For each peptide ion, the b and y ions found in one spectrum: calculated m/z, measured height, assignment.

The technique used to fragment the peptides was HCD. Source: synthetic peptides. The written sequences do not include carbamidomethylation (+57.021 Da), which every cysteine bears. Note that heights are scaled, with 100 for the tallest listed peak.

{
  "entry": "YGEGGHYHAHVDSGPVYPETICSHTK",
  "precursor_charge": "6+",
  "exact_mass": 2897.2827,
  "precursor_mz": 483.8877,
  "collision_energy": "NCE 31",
  "peaks": [[147.113,12,"y_1"],[221.092,5,"b_2"],[248.160,8,"y_2"],[350.135,2,"b_3"],[358.175,36,"y_9+++"],[373.187,2,"y_6++"],[385.219,5,"y_3"],[423.711,4,"y_7++"],[441.855,4,"b_12+++"],[470.866,3,"b_13+++"],[472.251,11,"y_4"],[488.232,4,"y_8++"],[489.873,24,"b_14+++"],[522.224,4,"b_15+++"],[536.758,56,"y_9++"],[555.231,11,"b_10++"],[601.237,3,"b_6"],[604.765,7,"b_11++"],[618.290,2,"y_10++"],[632.282,24,"y_5"],[662.279,7,"b_12++"],[705.795,3,"b_13++"],[734.305,100,"b_14++"],[745.366,7,"y_6"],[782.832,6,"b_15++"],[832.366,8,"b_16++"],[846.414,19,"y_7"],[901.359,2,"b_8"],[972.396,4,"b_9"],[975.456,10,"y_8"],[1109.455,2,"b_10"]]
}

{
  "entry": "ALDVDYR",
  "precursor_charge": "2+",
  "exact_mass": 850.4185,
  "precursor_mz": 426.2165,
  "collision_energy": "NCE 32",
  "peaks": [[175.119,14,"y_1"],[185.128,22,"b_2"],[300.155,13,"b_3"],[338.182,98,"y_2"],[390.698,1,"y_6++"],[453.209,10,"y_3"],[552.278,41,"y_4"],[667.305,100,"y_5"],[780.389,8,"y_6"]]
}

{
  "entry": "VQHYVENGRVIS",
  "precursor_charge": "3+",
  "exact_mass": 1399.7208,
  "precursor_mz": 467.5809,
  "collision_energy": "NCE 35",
  "peaks": [[106.050,7,"y_1"],[110.071,100,"imm(H)"],[219.134,28,"y_2"],[228.134,16,"b_2"],[264.632,4,"b_4++"],[365.193,93,"b_3"],[435.709,6,"b_7++"],[528.257,45,"b_4"],[531.325,47,"y_5"],[542.270,53,"b_9++"],[591.804,7,"b_10++"],[627.325,22,"b_5"],[645.368,73,"y_6"],[651.333,4,"y_11++"],[774.410,39,"y_7"],[873.479,15,"y_8"],[1036.542,18,"y_9"],[1083.533,5,"b_9"]]
}

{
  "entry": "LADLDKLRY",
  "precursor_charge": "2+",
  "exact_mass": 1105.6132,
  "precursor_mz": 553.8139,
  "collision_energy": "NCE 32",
  "peaks": [[182.081,6,"y_1"],[185.128,44,"b_2"],[290.184,3,"y_4++"],[300.155,72,"b_3"],[338.182,15,"y_2"],[347.698,9,"y_5++"],[404.240,36,"y_6++"],[413.239,2,"b_4"],[451.266,29,"y_3"],[461.753,72,"y_7++"],[463.277,10,"b_8++"],[497.272,100,"y_8++"],[528.266,3,"b_5"],[579.361,66,"y_4"],[656.361,2,"b_6"],[694.388,78,"y_5"],[769.445,1,"b_7"],[807.472,43,"y_6"],[922.499,82,"y_7"],[993.536,38,"y_8"]]
}

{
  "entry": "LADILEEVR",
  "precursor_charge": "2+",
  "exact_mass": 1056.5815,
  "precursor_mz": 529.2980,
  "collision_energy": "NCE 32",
  "peaks": [[175.119,36,"y_1"],[185.128,60,"b_2"],[274.187,19,"y_2"],[300.155,78,"b_3"],[323.182,6,"y_5++"],[403.230,15,"y_3"],[413.239,18,"b_4"],[532.273,53,"y_4"],[645.357,95,"y_5"],[655.366,5,"b_6"],[758.441,26,"y_6"],[873.468,100,"y_7"],[944.505,43,"y_8"]]
}

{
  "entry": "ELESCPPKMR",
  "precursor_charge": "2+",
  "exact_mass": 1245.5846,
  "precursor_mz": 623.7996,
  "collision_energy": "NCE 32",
  "peaks": [[175.119,10,"y_1"],[243.134,18,"b_2"],[306.159,4,"y_2"],[314.684,16,"y_5++"],[372.177,8,"b_3"],[394.699,7,"y_6++"],[434.254,2,"y_3"],[438.215,7,"y_7++"],[459.209,2,"b_4"],[502.736,13,"y_8++"],[531.307,14,"y_4"],[559.278,9,"y_9++"],[619.239,1,"b_5"],[628.360,100,"y_5"],[788.391,19,"y_6"],[875.423,42,"y_7"],[1004.465,35,"y_8"]]
}

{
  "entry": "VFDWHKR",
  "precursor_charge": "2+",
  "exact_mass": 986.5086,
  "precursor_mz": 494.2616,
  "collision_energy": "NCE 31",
  "peaks": [[175.119,19,"y_1"],[247.144,14,"b_2"],[303.214,14,"y_2"],[313.680,22,"y_4++"],[362.171,13,"b_3"],[371.193,30,"y_5++"],[440.273,25,"y_3"],[444.727,82,"y_6++"],[548.250,1,"b_4"],[626.352,46,"y_4"],[685.309,3,"b_5"],[741.379,100,"y_5"],[813.404,2,"b_6"],[888.448,34,"y_6"]]
}

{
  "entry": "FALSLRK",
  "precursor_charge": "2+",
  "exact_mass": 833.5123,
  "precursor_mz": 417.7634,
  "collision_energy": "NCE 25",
  "peaks": [[147.113,2,"y_1"],[219.113,50,"b_2"],[252.169,1,"y_4++"],[303.214,2,"y_2"],[308.711,29,"y_5++"],[332.197,4,"b_3"],[344.229,25,"y_6++"],[416.298,8,"y_3"],[419.229,1,"b_4"],[503.330,53,"y_4"],[616.414,100,"y_5"],[687.451,33,"y_6"]]
}

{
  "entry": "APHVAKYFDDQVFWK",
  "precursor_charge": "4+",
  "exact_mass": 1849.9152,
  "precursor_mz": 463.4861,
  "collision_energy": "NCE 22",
  "peaks": [[147.113,11,"y_1"],[169.097,2,"b_2"],[240.634,11,"y_3++"],[290.168,6,"y_4++"],[306.156,9,"b_3"],[333.192,19,"y_2"],[343.843,3,"b_9+++"],[382.186,6,"b_10+++"],[405.224,6,"b_4"],[424.872,6,"b_11+++"],[457.748,3,"b_8++"],[459.228,14,"y_10+++"],[476.262,2,"b_5"],[480.261,100,"y_3"],[515.261,7,"b_9++"],[572.775,19,"b_10++"],[579.329,34,"y_4"],[593.967,3,"y_14+++"],[604.357,1,"b_6"],[636.804,55,"b_11++"],[686.338,8,"b_12++"],[707.388,1,"y_5"],[759.872,1,"b_13++"]]
}

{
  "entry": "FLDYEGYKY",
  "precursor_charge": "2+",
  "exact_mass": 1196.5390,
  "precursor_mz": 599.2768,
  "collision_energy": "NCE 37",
  "peaks": [[182.081,11,"y_1"],[261.160,30,"b_2"],[310.176,100,"y_2"],[376.187,27,"b_3"],[411.687,1,"y_6++"],[469.201,1,"y_7++"],[473.239,10,"y_3"],[530.261,21,"y_4"],[539.250,1,"b_4"],[659.304,11,"y_5"],[822.367,10,"y_6"],[937.394,17,"y_7"],[1050.478,5,"y_8"]]
}

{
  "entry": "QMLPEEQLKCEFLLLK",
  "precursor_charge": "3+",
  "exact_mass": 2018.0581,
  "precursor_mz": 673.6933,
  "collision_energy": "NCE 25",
  "peaks": [[147.113,2,"y_1"],[260.106,9,"b_2"],[260.197,2,"y_2"],[373.190,7,"b_3"],[373.281,1,"y_3"],[486.365,1,"y_4"],[525.804,2,"y_8++"],[582.346,1,"y_9++"],[599.286,1,"b_5"],[633.433,1,"y_5"],[646.376,3,"y_10++"],[710.897,6,"y_11++"],[762.476,1,"y_6"],[775.418,6,"y_12++"],[823.945,100,"y_13++"],[856.387,1,"b_7"],[880.487,26,"y_14++"],[922.507,3,"y_7"],[946.007,3,"y_15++"],[969.471,1,"b_8"],[1050.602,1,"y_8"],[1163.686,1,"y_9"]]
}

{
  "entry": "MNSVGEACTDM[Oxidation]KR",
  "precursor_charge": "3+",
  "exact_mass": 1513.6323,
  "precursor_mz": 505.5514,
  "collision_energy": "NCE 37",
  "peaks": [[175.119,64,"y_1"],[225.628,5,"y_3++"],[246.091,83,"b_2"],[283.142,33,"y_4++"],[303.214,20,"y_2"],[333.123,27,"b_3"],[333.666,6,"y_5++"],[413.681,49,"y_6++"],[449.199,81,"y_7++"],[450.249,34,"y_3"],[513.721,13,"y_8++"],[542.232,100,"y_9++"],[565.276,44,"y_4"],[591.766,24,"y_10++"],[635.282,11,"y_11++"],[666.324,91,"y_5"],[826.355,76,"y_6"],[897.392,80,"y_7"],[1026.434,14,"y_8"],[1083.456,89,"y_9"],[1182.524,7,"y_10"]]
}